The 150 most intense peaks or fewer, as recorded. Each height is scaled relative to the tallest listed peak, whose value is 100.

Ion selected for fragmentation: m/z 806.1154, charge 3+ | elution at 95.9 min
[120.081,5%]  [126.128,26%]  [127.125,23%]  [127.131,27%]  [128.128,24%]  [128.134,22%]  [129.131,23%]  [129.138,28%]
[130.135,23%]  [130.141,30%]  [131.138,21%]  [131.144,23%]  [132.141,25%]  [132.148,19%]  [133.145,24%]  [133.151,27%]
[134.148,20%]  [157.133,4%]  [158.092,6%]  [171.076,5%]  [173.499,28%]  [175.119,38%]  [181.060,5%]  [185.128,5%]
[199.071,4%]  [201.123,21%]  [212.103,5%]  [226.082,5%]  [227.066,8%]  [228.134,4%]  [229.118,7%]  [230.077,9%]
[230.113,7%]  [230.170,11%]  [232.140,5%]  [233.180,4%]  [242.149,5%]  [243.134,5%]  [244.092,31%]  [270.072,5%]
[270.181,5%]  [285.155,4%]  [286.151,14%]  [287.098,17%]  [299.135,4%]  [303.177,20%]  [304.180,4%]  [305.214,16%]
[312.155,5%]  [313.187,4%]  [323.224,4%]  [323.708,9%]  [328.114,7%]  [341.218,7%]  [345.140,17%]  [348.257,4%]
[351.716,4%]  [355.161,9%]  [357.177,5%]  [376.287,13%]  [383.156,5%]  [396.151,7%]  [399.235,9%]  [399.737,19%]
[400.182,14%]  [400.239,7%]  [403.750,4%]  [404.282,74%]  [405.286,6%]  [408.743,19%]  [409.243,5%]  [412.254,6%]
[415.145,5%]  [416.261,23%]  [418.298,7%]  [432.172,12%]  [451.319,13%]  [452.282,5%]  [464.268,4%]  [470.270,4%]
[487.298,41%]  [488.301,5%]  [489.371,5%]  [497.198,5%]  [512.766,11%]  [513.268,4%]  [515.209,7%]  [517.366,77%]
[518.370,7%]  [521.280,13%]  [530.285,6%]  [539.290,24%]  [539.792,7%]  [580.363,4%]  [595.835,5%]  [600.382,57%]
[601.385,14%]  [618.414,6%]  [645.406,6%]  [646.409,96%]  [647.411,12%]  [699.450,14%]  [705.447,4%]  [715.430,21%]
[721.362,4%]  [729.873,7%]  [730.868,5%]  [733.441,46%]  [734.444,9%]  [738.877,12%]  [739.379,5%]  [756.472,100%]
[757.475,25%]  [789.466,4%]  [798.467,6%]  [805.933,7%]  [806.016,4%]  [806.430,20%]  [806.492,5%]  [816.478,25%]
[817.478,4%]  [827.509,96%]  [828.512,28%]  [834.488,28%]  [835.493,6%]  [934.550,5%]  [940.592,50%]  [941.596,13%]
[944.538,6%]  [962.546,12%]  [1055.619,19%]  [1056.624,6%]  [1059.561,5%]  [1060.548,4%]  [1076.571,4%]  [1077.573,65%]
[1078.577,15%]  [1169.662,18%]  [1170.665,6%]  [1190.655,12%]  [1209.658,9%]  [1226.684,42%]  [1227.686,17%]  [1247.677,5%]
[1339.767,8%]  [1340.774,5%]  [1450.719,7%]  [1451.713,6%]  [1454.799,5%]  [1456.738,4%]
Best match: [+304.2071]-VIESTQDLGNDLAGVLALQR (0.99)
Calculated monoisotopic mass: 2415.3294 Da
Precursor mass error: -2.1 ppm
Backbone bonds with an ion: 19 of 19
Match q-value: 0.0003
Peak assignments:
ion	m/z
y1	175.119
y2	303.177
y3	416.261
y4	487.298
y5	600.382
y6	699.450
y7	756.472
y8	827.509
y9	940.592
y10	1055.619
y11	1169.662
y12	1226.684
y13	1339.767
y14	1454.799
b1	404.282
b2	517.366
b3	646.409
b4	733.441
b5	834.488
b6	962.546
b7	1077.573
b8	1190.655
b9	1247.677
y1-NH3	158.092
y2-NH3	286.151
y3-NH3	399.235
y4-NH3	470.270
y12-NH3	1209.658
b4-H2O	715.430
b5-H2O	816.478
b6-H2O	944.538
b7-H2O	1059.561
b7-NH3	1060.548
a1	376.287
a2	489.371
a3	618.414
a4	705.447
a5	806.492
a6	934.550
int. LA-CO	157.133
int. LA	185.128
int. DL-CO	201.123
int. TQ-H2O	212.103
int. AGV	228.134
int. DL	229.118
int. ND	230.077
int. TQ	230.113
int. LQ	242.149
int. IE	243.134
int. QD	244.092
int. GVL	270.181
int. LGN	285.155
int. GND	287.098
int. ALQ	313.187
int. LAGV	341.218
int. TQD	345.140
int. QDL	357.177
int. DLGN	400.182
int. STQD	432.172
intact tag	305.214
reporter ion	126.128
reporter ion	127.125
reporter ion	127.131
reporter ion	128.128
reporter ion	128.134
reporter ion	129.131
reporter ion	129.138
reporter ion	130.135
reporter ion	130.141
reporter ion	131.138
reporter ion	131.144
reporter ion	132.141
reporter ion	132.148
reporter ion	133.145
reporter ion	133.151
reporter ion	134.148
y2+i	304.180
b1+i	405.286
y4+i	488.301
b2+i	518.370
y5+i	601.385
b3+i	647.411
b4+i	734.444
y7+i	757.475
b5-H2O+i	817.478
y8+i	828.512
b5+i	835.493
y9+i	941.596
y10+i	1056.624
b7+i	1078.577
y11+i	1170.665
y12+i	1227.686
y13+i	1340.774

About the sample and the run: The sample under study is from Rattus norvegicus. Conditions of this sample: material: whole brain. Proteins were proteolysed with trypsin. Measured on Orbitrap Fusion (HCD).